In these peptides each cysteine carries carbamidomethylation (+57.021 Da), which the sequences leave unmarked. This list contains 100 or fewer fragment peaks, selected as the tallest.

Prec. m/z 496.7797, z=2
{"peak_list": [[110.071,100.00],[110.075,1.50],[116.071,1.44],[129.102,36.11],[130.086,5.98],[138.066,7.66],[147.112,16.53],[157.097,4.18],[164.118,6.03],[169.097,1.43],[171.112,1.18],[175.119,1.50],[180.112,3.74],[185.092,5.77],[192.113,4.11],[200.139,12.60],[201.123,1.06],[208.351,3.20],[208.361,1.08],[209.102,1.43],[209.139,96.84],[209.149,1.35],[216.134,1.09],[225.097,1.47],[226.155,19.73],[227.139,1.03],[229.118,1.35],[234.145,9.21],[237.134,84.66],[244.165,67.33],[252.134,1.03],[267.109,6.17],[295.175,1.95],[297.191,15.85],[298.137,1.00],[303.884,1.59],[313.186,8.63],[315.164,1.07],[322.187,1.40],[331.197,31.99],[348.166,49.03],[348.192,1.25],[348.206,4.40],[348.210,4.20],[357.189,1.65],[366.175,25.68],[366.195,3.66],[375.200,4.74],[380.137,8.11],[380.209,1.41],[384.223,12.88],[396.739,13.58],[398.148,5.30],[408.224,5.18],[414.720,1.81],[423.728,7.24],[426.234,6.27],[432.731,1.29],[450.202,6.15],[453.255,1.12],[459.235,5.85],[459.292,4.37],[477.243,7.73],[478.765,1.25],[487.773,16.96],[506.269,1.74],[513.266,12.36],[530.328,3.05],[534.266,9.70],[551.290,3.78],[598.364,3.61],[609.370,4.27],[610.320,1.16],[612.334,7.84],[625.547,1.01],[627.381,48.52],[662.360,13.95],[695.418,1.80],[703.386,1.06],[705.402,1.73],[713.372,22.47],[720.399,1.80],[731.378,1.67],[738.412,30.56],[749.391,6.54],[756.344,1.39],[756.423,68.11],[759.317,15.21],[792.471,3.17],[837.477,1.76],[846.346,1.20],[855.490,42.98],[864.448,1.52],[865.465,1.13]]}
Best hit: HVEPAKSPK
Confidence: almost certain, 99%
Mods: none
Chemical formula: C44H73N13O13
Theoretical neutral mass: 991.5451 Da
Mass error: -0.2 ppm
Share of listed intensity explained: 81%
Bond coverage: 8 of 8
Source protein: Triadin (TRDN, Q13061)
Residues: 403-411
Taxon: Homo sapiens
Observed mass: 991.545 Da
Peak assignments: H immonium 110.071, y1-H2O 129.102, y1-NH3 130.086, y1 147.112, internal SP-CO 157.097, internal PA 169.097, internal SP 185.092, internal AK 200.139, internal VE-CO 201.123, a2 209.139, internal KS 216.134, y2-H2O 226.155, y2-NH3 227.139, internal VE 229.118, b2 237.134, y2 244.165, internal PAK 297.191, internal EPA 298.137, y3-H2O 313.186, y3 331.197, b3-H2O 348.166, b3 366.175, b7-H2O++ 366.195, b7++ 375.200, internal PAKS 384.223, b8-H2O++ 414.720, b8++ 423.728, internal EPAK 426.234, y4 459.292, parent-H2O++ 487.773, a5 506.269, y5 530.328, b5 534.266, y6-H2O 609.370, y6 627.381, b6 662.360, b7-H2O 731.378, y7-H2O 738.412, b7 749.391, y7 756.423, y8-H2O 837.477, y8 855.490

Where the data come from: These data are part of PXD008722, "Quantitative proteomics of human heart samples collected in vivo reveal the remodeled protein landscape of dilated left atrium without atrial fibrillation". Species sampled: Homo sapiens. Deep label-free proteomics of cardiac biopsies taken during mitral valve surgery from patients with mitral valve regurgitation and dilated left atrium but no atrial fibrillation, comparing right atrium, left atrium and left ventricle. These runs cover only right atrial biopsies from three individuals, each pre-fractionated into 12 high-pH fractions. The sample: material: right atrium biopsy; clinical group: mitral valve regurgitation; fraction: 4. The digestion used trypsin. Peptides were fragmented with HCD and the spectra were recorded on Q Exactive.